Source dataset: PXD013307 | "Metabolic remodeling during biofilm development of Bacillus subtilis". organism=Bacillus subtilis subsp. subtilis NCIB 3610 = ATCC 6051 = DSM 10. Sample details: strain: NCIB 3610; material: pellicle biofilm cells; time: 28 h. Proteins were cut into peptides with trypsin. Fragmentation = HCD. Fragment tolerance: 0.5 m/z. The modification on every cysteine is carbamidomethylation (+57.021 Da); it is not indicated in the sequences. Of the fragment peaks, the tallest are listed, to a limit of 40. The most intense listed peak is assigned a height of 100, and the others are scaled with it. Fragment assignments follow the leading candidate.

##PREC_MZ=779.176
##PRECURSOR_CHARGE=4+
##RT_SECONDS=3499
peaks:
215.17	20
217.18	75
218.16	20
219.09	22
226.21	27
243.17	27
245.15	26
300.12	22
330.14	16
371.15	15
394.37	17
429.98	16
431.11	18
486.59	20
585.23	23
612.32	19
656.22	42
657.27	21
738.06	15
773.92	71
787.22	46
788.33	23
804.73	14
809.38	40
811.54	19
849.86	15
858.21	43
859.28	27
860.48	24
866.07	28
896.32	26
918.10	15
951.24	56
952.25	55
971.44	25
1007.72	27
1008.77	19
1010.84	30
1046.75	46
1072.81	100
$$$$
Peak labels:
- 585.23: y4
- 656.22: y5
- 787.22: y6
- 394.37: y6^2
- 858.21: y7
- 429.98: y7^2
- 971.44: y8
- 243.17: b2
- 330.14: b3
- 738.06: b14^2
- 773.92: b15^2
- 809.38: b16^2
- 951.24: b20^2
- 1007.72: b21^2
- 811.54: y16-H2O^2
- 215.17: a2
- 657.27: y5 13C
- 788.33: y6 13C
- 859.28: y7 13C
Hits:
  IESFPKPIIAAIHGAALGGGLELAMACHIR (0.90)
Elemental formula: C140H229N39O37S2; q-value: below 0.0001; Taxon: Bacillus subtilis; Stretches of unproven order: I1-E2, F4-G14, L17-G20, C27-R30